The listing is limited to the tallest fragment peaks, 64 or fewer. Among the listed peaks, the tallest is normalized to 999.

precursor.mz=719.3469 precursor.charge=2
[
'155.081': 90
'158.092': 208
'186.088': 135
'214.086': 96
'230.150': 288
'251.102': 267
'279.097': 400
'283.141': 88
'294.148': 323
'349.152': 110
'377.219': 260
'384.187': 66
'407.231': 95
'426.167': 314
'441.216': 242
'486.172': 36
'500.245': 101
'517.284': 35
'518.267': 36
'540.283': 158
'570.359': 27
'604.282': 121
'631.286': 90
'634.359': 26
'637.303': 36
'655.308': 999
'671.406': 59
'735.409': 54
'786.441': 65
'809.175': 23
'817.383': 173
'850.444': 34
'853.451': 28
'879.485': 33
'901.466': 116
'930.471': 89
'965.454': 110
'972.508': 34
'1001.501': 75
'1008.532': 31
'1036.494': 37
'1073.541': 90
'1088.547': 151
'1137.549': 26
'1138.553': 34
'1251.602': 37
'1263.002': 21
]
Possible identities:
1. ATQTADDTVQM(ox)IK: 0.90
Modified residues: oxidation on M11
Formula: C58H100N16O24S
Theoretical neutral mass: 1436.6817 Da
Precursor mass error: -1.7 ppm
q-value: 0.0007
Residues whose order the peaks leave open: A1-Q3, V9-Q10, M11-K13
Annotated peaks:
y8-CH4SO: 901.466
y8: 965.454
y3: 407.231
b2-H2O: 155.081
y10-CH4SO: 1073.541
b3-H2O: 283.141
b4-H2O: 384.187
y7-CH4SO: 786.441
y6-CH4SO: 671.406
y6: 735.409
y9: 1036.494
y4-NH3: 518.267
y4-H2O: 517.284
y10 13C: 1138.553
y7: 850.444
y5-CH4SO: 570.359
y5: 634.359
y10: 1137.549

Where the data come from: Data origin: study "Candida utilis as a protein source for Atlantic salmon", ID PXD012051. In terms of species, the sample is from Salmo salar. The digest was prepared with trypsin. Spectrometer: Q Exactive.